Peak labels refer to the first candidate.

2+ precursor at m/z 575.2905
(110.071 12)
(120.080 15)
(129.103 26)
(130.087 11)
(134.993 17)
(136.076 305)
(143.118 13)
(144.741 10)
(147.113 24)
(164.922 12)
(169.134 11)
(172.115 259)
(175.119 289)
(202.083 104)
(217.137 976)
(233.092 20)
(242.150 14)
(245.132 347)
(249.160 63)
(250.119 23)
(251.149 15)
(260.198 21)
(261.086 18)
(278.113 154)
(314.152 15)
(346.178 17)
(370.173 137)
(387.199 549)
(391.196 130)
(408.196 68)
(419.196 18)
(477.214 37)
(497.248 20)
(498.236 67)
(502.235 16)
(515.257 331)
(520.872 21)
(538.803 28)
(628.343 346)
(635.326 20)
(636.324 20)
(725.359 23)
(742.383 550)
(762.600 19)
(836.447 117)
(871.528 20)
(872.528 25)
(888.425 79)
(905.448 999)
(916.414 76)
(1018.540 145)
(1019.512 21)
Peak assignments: y1 +R (175.119), y3 +PD (387.199), y4 +Q (515.257), y5 +L (628.343), y6 +N (742.383), y7 +Y (905.448), y8 +L (1018.540), b2 +ML (245.132), b3 +Y (408.196), b5 +NL (635.326), y3-NH3 (370.173), y4-H2O (497.248), y4-NH3 (498.236), y6-NH3 (725.359), y7-NH3 (888.425), a2 (217.137), internal LQ (242.150), internal YN-CO (250.119), internal YN (278.113), internal LYN (391.196), Imm-Y (136.076)
Best hit: MLYNLQPDR [very strong]
Mods: none
Formula: C50H80N14O15S
Calculated monoisotopic mass: 1148.5648 Da
Precursor mass error: +1.4 ppm
Explained intensity: 83%
Source protein: DNA-directed RNA polymerase III subunit RPC6 (POLR3F, Q9H1D9)
Position in protein: 151-159
Residues the ladder does not order: P7-D8

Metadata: The sample material stems from Homo sapiens. The spectra were recorded with HCD fragmentation.